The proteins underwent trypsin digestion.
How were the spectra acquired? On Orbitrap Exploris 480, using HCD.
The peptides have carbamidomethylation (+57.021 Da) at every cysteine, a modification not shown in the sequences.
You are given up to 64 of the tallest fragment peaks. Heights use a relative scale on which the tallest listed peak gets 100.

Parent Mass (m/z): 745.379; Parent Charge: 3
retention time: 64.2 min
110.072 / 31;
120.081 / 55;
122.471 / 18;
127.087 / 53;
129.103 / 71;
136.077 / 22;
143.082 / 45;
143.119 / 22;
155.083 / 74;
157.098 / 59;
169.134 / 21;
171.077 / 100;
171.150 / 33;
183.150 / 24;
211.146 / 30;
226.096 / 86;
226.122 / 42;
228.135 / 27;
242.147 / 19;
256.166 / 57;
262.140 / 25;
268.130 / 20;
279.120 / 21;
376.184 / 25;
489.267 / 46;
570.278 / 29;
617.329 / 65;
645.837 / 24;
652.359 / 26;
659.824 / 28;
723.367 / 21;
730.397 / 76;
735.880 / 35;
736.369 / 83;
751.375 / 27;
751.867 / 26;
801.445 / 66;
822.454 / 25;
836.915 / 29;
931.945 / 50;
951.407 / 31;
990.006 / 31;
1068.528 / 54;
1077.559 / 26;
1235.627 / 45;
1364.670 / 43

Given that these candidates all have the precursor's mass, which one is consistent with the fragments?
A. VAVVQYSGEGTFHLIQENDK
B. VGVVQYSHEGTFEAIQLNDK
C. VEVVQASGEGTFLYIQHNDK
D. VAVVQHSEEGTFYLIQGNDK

Option B. Matching the b and y ions to the spectrum gives 2 for A, 11 for B, 2 for C and 2 for D.

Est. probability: 99%
Peak assignments: 129.103 [a2] | 801.445 [y7] | 617.329 [y5] | 157.098 [b2] | 256.166 [b3] | 120.081 [imm. F] | 931.945 [y16-NH3++] | 489.267 [y4] | 1235.627 [y11] | 1364.670 [y12] | 110.072 [imm. H] | 570.278 [b11-H2O++] | 751.375 [y13++] | 228.135 [int VQ] | 1077.559 [y9] | 376.184 [y3] | 262.140 [y2] | 136.077 [imm. Y]